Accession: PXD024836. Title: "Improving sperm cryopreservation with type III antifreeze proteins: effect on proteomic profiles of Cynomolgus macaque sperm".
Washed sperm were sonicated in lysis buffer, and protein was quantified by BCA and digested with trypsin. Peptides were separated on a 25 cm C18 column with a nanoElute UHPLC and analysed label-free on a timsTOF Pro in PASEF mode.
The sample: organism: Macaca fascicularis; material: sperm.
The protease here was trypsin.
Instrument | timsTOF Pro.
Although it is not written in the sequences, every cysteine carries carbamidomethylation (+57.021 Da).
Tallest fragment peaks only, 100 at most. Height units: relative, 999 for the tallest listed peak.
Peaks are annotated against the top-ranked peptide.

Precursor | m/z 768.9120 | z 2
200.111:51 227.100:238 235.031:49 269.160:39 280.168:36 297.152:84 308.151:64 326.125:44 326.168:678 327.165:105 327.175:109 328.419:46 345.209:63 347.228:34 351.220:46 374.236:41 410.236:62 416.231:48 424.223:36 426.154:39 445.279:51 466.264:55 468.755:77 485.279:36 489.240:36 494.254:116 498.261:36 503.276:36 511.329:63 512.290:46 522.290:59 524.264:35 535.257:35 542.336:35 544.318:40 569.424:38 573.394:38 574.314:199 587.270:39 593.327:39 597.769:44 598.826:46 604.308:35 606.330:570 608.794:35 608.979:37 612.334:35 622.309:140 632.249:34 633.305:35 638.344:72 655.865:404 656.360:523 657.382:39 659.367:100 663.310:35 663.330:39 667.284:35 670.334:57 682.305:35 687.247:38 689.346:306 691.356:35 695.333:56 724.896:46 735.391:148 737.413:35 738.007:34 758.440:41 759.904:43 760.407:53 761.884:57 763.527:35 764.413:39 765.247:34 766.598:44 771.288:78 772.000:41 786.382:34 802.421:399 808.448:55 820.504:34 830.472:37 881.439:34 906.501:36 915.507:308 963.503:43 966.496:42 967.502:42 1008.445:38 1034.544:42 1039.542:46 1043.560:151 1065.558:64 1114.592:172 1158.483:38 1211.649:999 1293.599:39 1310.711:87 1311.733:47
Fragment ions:
  374.236 y4
  503.276 y5
  574.314 y6
  689.346 y7
  802.421 y8
  915.507 y9
  1043.560 y10
  522.290 y10++
  1114.592 y11
  1211.649 y12
  606.330 y12++
  1310.711 y13
  655.865 y13++
  227.100 b2
  326.168 b3
  494.254 b5
  622.309 b6
  735.391 b7
  963.503 b9
  1034.544 b10
  604.308 b6-H2O
  830.472 b8-H2O
  466.264 a5
  759.904 prec-H2O++
  760.407 prec-NH3++
  297.152 PAQ internal
  410.236 PAQL internal
  638.344 PAQLLD internal
Interpretation: PEVPAQLLDAEGAVK
Estimated confidence: high, 99%
Competing matches: -
Mods: none; Formula: C68H113N17O23; Monoisotopic mass: 1535.8195 Da; Error: -6.6 ppm; Share of listed intensity explained: 60%; Cleavages seen: 10 of 14; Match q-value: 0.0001; Measured neutral mass: 1535.809 Da; Order taken from the database: P1-E2, G12-K15